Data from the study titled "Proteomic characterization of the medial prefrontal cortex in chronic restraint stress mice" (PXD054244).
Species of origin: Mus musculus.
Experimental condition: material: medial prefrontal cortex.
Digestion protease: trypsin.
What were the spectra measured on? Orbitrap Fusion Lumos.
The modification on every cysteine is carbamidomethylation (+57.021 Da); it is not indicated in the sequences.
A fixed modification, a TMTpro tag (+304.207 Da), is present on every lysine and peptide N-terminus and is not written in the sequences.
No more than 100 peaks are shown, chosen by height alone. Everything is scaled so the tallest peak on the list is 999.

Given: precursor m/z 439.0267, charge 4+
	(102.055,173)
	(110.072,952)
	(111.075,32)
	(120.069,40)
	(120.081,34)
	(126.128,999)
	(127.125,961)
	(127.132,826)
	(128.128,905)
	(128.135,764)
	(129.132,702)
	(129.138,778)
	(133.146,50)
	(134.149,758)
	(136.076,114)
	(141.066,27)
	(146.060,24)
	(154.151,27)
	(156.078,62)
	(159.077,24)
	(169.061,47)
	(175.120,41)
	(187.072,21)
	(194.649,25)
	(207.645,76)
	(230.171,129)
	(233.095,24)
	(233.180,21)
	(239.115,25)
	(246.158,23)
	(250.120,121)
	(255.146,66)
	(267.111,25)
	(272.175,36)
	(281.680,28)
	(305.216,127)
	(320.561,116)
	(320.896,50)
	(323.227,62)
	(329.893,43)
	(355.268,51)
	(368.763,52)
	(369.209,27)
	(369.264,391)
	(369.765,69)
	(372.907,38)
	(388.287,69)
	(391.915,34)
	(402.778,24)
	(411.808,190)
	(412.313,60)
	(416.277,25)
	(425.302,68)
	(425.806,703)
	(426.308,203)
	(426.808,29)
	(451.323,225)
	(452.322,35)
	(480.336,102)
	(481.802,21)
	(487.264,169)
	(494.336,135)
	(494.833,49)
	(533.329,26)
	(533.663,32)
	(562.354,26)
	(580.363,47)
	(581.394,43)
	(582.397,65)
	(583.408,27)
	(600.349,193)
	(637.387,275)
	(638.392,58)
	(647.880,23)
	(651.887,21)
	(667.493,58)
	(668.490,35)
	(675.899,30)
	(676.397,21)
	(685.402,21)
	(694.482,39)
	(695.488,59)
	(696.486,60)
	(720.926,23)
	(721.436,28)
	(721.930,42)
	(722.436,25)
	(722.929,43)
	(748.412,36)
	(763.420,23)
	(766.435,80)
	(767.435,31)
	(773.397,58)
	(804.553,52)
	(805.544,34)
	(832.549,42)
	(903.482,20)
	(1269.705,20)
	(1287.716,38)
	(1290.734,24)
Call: KLHEGEK
Probability correct: 0.99
PTMs: only the fixed ones; Theoretical neutral mass: 1752.0716 Da; Intensity explained: 77%; Cleavages seen: 6 of 6; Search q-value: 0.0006; Source protein: Transmembrane protein 70, mitochondrial (Tmem70, Q921N7)
Labelled peaks: {"451.323": "y1", "580.363": "y2", "637.387": "y3", "766.435": "y4", "903.482": "y5", "369.264": "b1++", "425.806": "b2++", "494.336": "b3++", "329.893": "b3+++", "372.907": "b4+++", "391.915": "b5+++", "651.887": "b6++", "562.354": "y2-H2O", "281.680": "y2-H2O++", "748.412": "y4-H2O", "159.077": "internal EG-CO", "169.061": "internal EG-H2O", "187.072": "internal EG", "239.115": "internal HE-CO", "267.111": "internal HE", "102.055": "immonium E", "110.072": "immonium H", "305.216": "tag ion", "126.128": "reporter", "127.125": "reporter", "127.132": "reporter", "128.128": "reporter", "128.135": "reporter", "129.132": "reporter", "129.138": "reporter", "133.146": "reporter", "134.149": "reporter", "111.075": "immonium H isotope", "369.765": "b1++ isotope", "426.308": "b2++ isotope", "426.808": "b2++ 2nd isotope", "452.322": "y1 isotope", "494.833": "b3++ isotope", "638.392": "y3 isotope", "767.435": "y4 isotope"}